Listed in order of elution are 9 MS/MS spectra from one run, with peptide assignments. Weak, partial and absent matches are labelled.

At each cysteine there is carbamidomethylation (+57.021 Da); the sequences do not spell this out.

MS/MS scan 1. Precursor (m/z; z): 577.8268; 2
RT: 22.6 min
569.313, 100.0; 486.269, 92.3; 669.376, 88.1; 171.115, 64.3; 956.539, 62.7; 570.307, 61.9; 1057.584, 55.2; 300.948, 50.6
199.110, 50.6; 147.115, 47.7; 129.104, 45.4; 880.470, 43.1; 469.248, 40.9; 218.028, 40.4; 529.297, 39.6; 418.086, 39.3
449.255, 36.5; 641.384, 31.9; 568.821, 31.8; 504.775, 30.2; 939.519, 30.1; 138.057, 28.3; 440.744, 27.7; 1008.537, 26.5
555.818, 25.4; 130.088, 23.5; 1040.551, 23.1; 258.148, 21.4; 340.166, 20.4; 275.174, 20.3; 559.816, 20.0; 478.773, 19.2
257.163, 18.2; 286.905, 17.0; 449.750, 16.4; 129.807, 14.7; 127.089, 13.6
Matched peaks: 147.115 is y1 +K, 275.174 is y2 +Q, 486.269 is y4 +PN, 956.539 is y8, 478.773 is y8^2, 1057.584 is y9 +T, 529.297 is y9^2, 199.110 is b2 +PT, 570.307 is b5 +TNR, 669.376 is b6 +V, 880.470 is b8 +PN, 440.744 is b8^2, 1008.537 is b9 +Q, 504.775 is b9^2, 129.104 is y1-18, 130.088 is y1-17, 257.163 is y2-18, 258.148 is y2-17, 469.248 is y4-17, 939.519 is y8-17, 1040.551 is y9-17, 171.115 is a2, 641.384 is a6, 568.821 is p-18^2, 569.313 is p-17^2, 340.166 is int(PNQ)
Possible identities:
#1 PTTNRVPNQK [0.99]
Protein match: Cell division protein SepF (sepF, A0AAW9K9C4)
Order taken from the database: T3-R5, P7-N8

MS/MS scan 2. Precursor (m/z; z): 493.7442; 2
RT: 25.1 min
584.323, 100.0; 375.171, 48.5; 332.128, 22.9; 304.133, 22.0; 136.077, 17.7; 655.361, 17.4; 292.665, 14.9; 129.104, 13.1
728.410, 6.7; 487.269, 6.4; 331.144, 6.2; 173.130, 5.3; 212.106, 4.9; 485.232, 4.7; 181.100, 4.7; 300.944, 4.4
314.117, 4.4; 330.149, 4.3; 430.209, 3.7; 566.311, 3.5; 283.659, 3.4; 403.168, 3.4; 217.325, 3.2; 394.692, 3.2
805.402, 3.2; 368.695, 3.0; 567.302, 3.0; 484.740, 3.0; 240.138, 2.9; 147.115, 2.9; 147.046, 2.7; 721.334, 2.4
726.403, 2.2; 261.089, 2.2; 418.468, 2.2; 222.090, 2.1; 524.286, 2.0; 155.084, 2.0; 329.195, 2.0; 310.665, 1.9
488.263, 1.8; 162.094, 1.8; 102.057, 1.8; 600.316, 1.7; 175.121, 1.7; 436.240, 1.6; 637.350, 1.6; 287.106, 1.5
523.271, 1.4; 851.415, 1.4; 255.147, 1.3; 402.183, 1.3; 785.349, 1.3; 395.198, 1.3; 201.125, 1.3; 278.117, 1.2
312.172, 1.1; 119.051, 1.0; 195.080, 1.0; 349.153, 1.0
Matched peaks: 175.121 is y1 +R, 329.195 is y3 +GP, 487.269 is y5 +GT, 584.323 is y6 +P, 292.665 is y6^2, 655.361 is y7 +A, 726.403 is y8 +A, 261.089 is b2 +YN[-17.0265], 332.128 is b3 +A, 403.168 is b4 +A, 255.147 is y2-17, 312.172 is y3-17, 566.311 is y6-18, 283.659 is y6-18^2, 637.350 is y7-18, 805.402 is y9-18, 314.117 is b3-18, 304.133 is a3, 375.171 is a4, 484.740 is p-18^2, 485.232 is p-17^2, 155.084 is int(PG), 240.138 is int(AAP), 136.077 is imm Y
Possible identities:
#1 YN[-17.0265]AAPGTGPR [0.70]
#2 other [0.30]

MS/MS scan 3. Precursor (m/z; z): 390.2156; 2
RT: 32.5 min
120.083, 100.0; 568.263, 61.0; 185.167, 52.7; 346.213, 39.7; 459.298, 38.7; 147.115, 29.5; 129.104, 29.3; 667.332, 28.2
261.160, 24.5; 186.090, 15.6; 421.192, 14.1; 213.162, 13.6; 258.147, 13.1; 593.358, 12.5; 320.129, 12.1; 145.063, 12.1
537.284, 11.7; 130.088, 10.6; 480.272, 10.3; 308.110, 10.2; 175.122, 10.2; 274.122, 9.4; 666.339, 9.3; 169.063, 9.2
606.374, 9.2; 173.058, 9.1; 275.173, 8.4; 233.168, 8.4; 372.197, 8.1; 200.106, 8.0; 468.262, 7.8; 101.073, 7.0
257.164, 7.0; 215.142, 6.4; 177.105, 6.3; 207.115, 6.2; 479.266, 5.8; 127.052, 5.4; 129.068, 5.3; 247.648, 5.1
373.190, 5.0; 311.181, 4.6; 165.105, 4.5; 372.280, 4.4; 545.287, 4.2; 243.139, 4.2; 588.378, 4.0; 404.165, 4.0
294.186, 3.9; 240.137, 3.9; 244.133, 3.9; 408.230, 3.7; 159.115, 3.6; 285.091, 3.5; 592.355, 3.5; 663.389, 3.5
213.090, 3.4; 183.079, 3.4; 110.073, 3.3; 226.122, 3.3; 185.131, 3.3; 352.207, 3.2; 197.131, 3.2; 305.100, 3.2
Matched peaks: 147.115 is y1 +K, 275.173 is y2 +Q, 346.213 is y3 +A, 459.298 is y4 +I, 606.374 is y5 +F, 663.389 is y6 +G, 173.058 is b2 +DG, 320.129 is b3 +F, 129.104 is y1-18, 130.088 is y1-17, 257.164 is y2-18, 258.147 is y2-17, 145.063 is a2, 101.073 is imm Q, 120.083 is imm F
Possible identities:
#1 DGFIAQK as its M+1 isotope [0.99]
Protein match: NlpC/P60 family protein (RAK27_03750, A0AAW9JR37)
Order taken from the database: none

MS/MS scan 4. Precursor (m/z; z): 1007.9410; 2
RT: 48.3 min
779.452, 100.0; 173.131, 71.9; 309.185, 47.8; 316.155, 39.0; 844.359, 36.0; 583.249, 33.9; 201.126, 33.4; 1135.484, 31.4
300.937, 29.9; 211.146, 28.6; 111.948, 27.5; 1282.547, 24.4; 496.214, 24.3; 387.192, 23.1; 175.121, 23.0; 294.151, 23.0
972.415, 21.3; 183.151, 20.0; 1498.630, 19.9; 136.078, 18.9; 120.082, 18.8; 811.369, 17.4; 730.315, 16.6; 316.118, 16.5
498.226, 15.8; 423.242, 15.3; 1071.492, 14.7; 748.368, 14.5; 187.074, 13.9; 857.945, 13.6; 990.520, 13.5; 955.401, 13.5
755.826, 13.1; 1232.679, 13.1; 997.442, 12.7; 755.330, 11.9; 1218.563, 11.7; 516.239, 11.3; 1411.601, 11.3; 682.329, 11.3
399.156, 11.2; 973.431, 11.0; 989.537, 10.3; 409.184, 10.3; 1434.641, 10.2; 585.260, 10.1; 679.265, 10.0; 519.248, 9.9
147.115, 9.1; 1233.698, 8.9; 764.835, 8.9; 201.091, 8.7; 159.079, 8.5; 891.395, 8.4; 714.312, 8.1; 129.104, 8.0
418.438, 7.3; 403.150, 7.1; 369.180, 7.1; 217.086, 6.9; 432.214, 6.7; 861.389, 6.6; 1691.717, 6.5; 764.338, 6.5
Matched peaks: 147.115 is y1 +K, 294.151 is y2 +M[+15.9949], 409.184 is y3 +D, 496.214 is y4 +S, 583.249 is y5 +S, 730.315 is y6 +F, 844.359 is y7 +N, 972.415 is y8 +Q, 1135.484 is y9 +Y, 1282.547 is y10 +F, 1411.601 is y11 +E, 1498.630 is y12 +S, 201.126 is b2 +TV, 316.155 is b3 +D, 387.192 is b4 +A, 516.239 is b5 +E, 129.104 is y1-18, 432.214 is y4-64, 519.248 is y5-64, 955.401 is y8-17, 1071.492 is y9-64, 1218.563 is y10-64, 1434.641 is y12-64, 369.180 is b4-18, 498.226 is b5-18, 585.260 is b6-18, 714.312 is b7-18, 173.131 is a2, 159.079 is int(DA-28), 187.074 is int(DA), 201.091 is int(AE), 217.086 is int(ES), 316.118 is int(DAE), 403.150 is int(DAES), 120.082 is imm F, 136.078 is imm Y
Possible identities:
#1 TVDAESEFYQNFSSDM[+15.9949]K as its M+1 isotope [0.99]
Protein match: YkyA family protein (RAK27_01045, A0AAW9JNS2)
Order taken from the database: T1-V2

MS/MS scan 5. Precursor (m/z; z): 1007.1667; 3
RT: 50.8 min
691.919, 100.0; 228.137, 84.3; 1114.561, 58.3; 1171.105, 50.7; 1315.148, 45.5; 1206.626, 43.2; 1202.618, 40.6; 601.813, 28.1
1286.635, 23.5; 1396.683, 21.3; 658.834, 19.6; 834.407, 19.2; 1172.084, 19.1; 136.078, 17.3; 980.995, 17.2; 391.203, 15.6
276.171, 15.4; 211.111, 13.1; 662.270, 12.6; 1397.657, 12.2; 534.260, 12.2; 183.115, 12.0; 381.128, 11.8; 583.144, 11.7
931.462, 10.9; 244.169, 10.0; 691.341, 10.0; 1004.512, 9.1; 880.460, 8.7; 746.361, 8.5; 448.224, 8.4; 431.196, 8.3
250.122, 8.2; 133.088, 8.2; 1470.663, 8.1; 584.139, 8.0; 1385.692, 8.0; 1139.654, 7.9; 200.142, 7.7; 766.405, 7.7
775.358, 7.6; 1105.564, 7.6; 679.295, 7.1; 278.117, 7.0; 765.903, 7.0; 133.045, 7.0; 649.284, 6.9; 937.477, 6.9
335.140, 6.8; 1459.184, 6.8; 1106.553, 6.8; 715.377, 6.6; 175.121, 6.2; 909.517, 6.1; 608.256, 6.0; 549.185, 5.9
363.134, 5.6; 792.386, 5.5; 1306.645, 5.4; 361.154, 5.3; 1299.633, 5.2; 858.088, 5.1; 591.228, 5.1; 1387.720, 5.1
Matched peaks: 175.121 is y1 +R, 276.171 is y2 +T, 534.260 is y4 +EE, 649.284 is y5 +D, 834.407 is y7 +GK, 1004.512 is y9 +GL, 1105.564 is y10 +T, 1202.618 is y11 +P, 601.813 is y11^2, 658.834 is y12^2 +N, 715.377 is y13^2 +I, 765.903 is y14^2 +T, 880.460 is y16^2 +TQ, 937.477 is y17^2 +N, 980.995 is y18^2 +S, 1114.561 is y21^2 +D[-18.0106]GI, 1171.105 is y22^2 +L, 1206.626 is y23^2 +A, 1286.635 is y24^2 +C, 1315.148 is y25^2 +G, 1396.683 is y26^2 +Y, 931.462 is y26^3, 228.137 is b2 +LN, 391.203 is b3 +Y, 448.224 is b4 +G, 608.256 is b5 +C, 679.295 is b6 +A, 792.386 is b7 +L, 1299.633 is y12-17, 1306.645 is y25-17^2, 211.111 is b2-17, 431.196 is b4-17, 591.228 is b5-17, 662.270 is b6-17, 775.358 is b7-17, 200.142 is a2, 250.122 is int(NY-28), 278.117 is int(NY), 335.140 is int(NYG), 381.128 is int(YGC), 133.045 is imm C(cam), 136.078 is imm Y, 766.405 is y14^2 M+1
Possible identities:
#1 LNYGCALD[-18.0106]GISNTQTINPTGLGKDEETR [0.85]
#2 other [0.15]
Order taken from the database: L1-N2, D8-I10, T13-Q14, G20-L21, G22-K23

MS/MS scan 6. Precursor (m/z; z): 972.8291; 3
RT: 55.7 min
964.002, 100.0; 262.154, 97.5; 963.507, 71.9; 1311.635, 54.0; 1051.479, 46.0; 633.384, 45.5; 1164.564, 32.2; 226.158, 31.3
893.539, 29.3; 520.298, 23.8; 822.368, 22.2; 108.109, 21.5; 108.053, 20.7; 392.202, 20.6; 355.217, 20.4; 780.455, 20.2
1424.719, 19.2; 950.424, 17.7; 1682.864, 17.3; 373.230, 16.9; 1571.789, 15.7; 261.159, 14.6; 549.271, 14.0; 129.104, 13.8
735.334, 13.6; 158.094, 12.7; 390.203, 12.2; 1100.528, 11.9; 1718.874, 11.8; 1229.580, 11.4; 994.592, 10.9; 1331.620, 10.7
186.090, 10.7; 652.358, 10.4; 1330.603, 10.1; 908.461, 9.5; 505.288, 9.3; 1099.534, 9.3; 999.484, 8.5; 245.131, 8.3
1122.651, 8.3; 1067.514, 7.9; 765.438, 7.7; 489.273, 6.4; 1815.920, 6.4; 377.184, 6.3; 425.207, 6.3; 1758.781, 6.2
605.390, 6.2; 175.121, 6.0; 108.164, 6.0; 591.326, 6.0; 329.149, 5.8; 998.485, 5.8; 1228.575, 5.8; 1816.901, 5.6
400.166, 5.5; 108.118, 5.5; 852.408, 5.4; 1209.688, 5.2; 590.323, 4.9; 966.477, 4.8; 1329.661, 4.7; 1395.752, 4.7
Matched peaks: 1067.514 is y17^2, 329.149 is b3 +QAE, 1571.789 is y13-18, 1228.575 is y20-18^2, 425.207 is b4-17, 966.477 is p-18^3
Possible identities:
#1 QAELLNIWENDTQDNLCVNQEIKK as its M+1 isotope [0.50]
#2 other [0.50]

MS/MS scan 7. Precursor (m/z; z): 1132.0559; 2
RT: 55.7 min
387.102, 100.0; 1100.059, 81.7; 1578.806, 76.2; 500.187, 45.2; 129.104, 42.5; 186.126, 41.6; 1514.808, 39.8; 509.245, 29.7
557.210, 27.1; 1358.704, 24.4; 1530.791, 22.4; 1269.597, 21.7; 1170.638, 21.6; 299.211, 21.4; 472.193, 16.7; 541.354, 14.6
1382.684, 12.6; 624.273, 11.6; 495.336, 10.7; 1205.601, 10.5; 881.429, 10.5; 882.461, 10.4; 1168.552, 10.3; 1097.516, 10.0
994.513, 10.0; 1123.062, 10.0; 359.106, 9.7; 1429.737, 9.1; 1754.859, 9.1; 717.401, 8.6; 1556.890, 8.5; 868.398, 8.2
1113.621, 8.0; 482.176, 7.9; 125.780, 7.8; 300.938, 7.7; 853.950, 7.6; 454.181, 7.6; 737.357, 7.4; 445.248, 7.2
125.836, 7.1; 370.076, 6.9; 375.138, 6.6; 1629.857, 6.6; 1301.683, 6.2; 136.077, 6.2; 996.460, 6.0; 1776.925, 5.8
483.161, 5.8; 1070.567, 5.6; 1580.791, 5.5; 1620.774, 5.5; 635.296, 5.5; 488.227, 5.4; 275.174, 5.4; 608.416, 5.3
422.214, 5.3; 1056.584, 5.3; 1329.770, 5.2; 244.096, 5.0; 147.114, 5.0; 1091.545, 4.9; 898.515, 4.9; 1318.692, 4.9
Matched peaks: 147.114 is y1 +K, 275.174 is y2 +Q, 422.214 is y3 +M[+15.9949], 509.245 is y4 +S, 624.273 is y5 +D, 737.357 is y6 +L, 868.398 is y7 +M, 996.460 is y8 +Q, 1097.516 is y9 +T, 1168.552 is y10 +A, 1269.597 is y11 +T, 635.296 is y11^2, 1382.684 is y12 +I, 1578.806 is y14 +PV, 853.950 is y15^2 +K, 882.461 is y16^2 +G, 387.102 is b3 +CN[-17.0265]E, 500.187 is b4 +L, 557.210 is b5 +G, 881.429 is b8 +KPV, 994.513 is b9 +I, 1754.859 is b16, 129.104 is y1-18, 445.248 is y4-64, 1205.601 is y11-64, 1514.808 is y14-64, 370.076 is b3-17, 482.176 is b4-18, 483.161 is b4-17, 359.106 is a3, 472.193 is a4, 1100.059 is p-64^2, 186.126 is int(GK), 299.211 is int(LGK), 488.227 is int(QMLD)
Possible identities:
#1 CN[-17.0265]ELGKPVITATQMLDSM[+15.9949]QK [0.75]
#2 other [0.25]

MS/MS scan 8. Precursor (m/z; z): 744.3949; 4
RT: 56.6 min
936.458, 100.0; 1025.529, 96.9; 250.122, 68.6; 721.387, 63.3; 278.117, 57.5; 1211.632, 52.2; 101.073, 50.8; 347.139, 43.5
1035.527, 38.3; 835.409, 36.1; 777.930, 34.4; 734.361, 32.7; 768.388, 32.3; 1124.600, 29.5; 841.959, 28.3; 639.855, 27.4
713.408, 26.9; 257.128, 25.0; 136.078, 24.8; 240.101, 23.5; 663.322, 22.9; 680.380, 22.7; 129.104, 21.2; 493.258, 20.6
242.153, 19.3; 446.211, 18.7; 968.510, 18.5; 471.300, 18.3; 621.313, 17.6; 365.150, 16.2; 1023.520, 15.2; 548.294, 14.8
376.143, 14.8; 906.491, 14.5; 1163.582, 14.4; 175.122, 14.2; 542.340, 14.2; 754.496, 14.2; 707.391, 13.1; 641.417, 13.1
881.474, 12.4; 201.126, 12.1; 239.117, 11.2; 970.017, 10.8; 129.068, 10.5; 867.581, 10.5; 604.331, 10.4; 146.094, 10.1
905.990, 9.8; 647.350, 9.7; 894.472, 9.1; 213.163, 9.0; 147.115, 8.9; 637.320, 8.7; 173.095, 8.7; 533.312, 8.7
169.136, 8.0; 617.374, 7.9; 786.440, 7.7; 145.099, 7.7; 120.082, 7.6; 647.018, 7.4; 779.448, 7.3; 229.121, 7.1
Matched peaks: 175.122 is y1 +R, 548.294 is y4 +EML, 663.322 is y5 +D, 734.361 is y6 +A, 835.409 is y7 +T, 936.458 is y8 +T, 1035.527 is y9 +V, 1163.582 is y10 +Q, 229.121 is b2 +ID, 617.374 is b5 +KFL, 604.331 is b10^2, 639.855 is b11^2 +A, 721.387 is b12^2 +Y, 777.930 is b13^2 +L, 841.959 is b14^2 +Q, 905.990 is b15^2 +Q, 970.017 is b16^2 +Q, 647.018 is b16^3, 637.320 is y11-18^2, 201.126 is a2, 101.073 is imm Q, 120.082 is imm F, 136.078 is imm Y, 647.350 is b16^3 M+1, 906.491 is b15^2 M+1
Possible identities:
#1 IDKFLQPHEVAYLQQQVTTADEMLR as its M+1 isotope [0.99]
Protein match: Glucose-6-phosphate isomerase (pgi, A0AAW9K0W1)
Order taken from the database: I1-D2, K3-L5, Q6-V10, E22-L24

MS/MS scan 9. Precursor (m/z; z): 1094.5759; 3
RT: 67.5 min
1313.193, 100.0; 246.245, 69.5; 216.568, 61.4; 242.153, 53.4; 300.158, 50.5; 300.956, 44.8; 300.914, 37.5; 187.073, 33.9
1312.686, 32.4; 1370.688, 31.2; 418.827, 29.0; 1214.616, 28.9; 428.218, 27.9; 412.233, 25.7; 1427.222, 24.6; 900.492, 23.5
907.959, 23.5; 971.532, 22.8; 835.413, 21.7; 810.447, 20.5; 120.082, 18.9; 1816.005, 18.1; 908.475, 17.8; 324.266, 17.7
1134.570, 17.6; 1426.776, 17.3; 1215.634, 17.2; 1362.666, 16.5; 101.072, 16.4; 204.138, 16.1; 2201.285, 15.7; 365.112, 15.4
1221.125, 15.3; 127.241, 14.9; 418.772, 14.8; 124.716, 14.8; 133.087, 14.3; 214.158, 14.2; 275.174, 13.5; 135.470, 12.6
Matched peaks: 204.138 is y2 +GK, 275.174 is y3 +A, 412.233 is y4 +H, 900.492 is y8, 971.532 is y9 +A, 1214.616 is y11 +NE, 907.959 is y16^2, 1312.686 is y23^2, 187.073 is b2 +GE, 300.158 is b3 +I, 428.218 is b4 +Q, 101.072 is imm Q, 120.082 is imm F, 1313.193 is y23^2 M+1
Possible identities:
#1 GEIQLDPFITHTLPFDQINEAFDLLHAGK as its M+2 isotope [0.45]
#2 GEIQLDPFITHTLPFDQ[+0.9840]INEAFDLLHAGK as its M+1 isotope [0.35]
#3 GEIQLDPFITHTLPFDQIN[+0.9840]EAFDLLHAGK as its M+1 isotope [0.05]
Protein match: S-(hydroxymethyl)glutathione dehydrogenase (RAK27_03710, A0AAW9JYH8)

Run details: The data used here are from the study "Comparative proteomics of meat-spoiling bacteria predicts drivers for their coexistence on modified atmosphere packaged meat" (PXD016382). Sample details: material: bacterial cells; medium: meat simulation medium; time: exponential growth phase. Digestion protease: trypsin. Acquisition: HCD on Q Exactive HF-X.